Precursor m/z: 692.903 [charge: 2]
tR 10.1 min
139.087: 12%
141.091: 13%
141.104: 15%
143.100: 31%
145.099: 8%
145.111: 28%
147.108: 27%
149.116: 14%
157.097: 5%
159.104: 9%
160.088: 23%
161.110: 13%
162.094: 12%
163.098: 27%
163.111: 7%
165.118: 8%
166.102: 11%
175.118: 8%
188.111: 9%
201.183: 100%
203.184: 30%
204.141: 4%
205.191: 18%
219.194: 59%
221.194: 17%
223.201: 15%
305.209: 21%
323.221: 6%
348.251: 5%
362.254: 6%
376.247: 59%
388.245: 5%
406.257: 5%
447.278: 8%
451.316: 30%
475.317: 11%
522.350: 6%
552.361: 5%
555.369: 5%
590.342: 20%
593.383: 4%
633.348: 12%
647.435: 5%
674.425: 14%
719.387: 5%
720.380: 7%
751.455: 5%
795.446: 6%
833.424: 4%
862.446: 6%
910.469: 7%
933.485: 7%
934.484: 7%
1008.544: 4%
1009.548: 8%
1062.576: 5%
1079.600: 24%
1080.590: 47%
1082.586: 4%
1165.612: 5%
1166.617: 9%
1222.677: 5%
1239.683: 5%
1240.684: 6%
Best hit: (+304.21)-AVDENTK(+304.21)
ID confidence: fairly high
Runners-up: nothing close
PTMs: an iTRAQ 8-plex tag on the N-terminus and an iTRAQ 8-plex tag on K7; Calculated mass: 1383.7819 Da; Explained intensity: 20%; Bond coverage: 6 of 6; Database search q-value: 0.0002; Protein match: Carboxypeptidase E (A0A3Q1F3A8); Residues: 196-202; Protein's organism: Acanthochromis polyacanthus; Precursor neutral mass: 1383.791 Da; Order not shown by the fragments: none
Identified fragments:
y1 451.316
y2 552.361
y4 795.446
y5 910.469
y6 1009.548
b1 376.247
b2 475.317
b3 590.342
b4 719.387
b5 833.424
b6 934.484
a1 348.251
cleaved tag 305.209
Probable second peptide in the scan: (+304.21)-AAADSAAAK(+304.21), charge 2, m/z 692.40; its peaks: y2 522.350, b4 633.348, b5 720.380, y5 751.455, b8 933.485

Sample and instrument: Sample: Acanthochromis polyacanthus. Experimental condition: material: whole brain; time: juvenile, 5 weeks old; extract: protein, tryptic peptides, SCX fractionated; mixed channels: control and elevated CO2 (short-term, long-term, inter-generational) for sensitive and tolerant parental phenotypes. Digestion protease: trypsin. Mass spectrometer: Q Exactive HF.